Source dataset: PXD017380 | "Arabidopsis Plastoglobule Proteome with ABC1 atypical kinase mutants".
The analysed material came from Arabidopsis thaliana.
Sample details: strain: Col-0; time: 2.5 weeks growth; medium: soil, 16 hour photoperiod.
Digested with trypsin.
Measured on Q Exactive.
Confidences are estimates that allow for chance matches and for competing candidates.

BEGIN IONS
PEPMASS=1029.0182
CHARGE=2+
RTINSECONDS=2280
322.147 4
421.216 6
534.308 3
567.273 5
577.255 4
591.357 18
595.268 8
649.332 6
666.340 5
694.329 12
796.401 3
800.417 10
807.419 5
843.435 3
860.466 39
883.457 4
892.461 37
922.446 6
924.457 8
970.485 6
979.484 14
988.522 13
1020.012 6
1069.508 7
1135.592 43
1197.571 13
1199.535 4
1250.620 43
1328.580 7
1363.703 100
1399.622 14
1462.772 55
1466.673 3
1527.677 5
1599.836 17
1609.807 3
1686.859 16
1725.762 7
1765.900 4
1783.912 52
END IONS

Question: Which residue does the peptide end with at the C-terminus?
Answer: R (arginine).

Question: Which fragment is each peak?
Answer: 591.357 -> y5, 860.466 -> y8 +PGD, 988.522 -> y9 +Q, 1135.592 -> y10 +F, 1250.620 -> y11 +D, 1363.703 -> y12 +L, 1462.772 -> y13 +V, 1599.836 -> y14 +H, 800.417 -> y14^2, 1686.859 -> y15 +S, 1783.912 -> y16 +P, 892.461 -> y16^2, 979.484 -> y17^2 +C(pam), 595.268 -> b5, 694.329 -> b6 +V, 807.419 -> b7 +L, 922.446 -> b8 +D, 1069.508 -> b9 +F, 1197.571 -> b10 +Q, 1466.673 -> b13 +PGD, 843.435 -> y8-NH3, 1765.900 -> y16-H2O, 883.457 -> y16-H2O^2, 970.485 -> y17-H2O^2, 577.255 -> b5-H2O, 567.273 -> a5, 666.340 -> a6, 1020.012 -> parent-H2O^2, 534.308 -> int(PSHVL), 649.332 -> int(PSHVLD)

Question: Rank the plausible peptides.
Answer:
1) VC(pam)PSHVLDFQPGDAFVVR	0.90

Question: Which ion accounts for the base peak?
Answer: m/z 1363.703: y12, the last 12 residues (LDFQPGDAFVVR), charge 1+.

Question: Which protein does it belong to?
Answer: Beta carbonic anhydrase 1, chloroplastic (BCA1, P27140), residues 172 to 189; number of other genes with the same peptide: 2.

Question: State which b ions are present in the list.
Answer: b5, b6, b7, b8, b9, b10 and b13.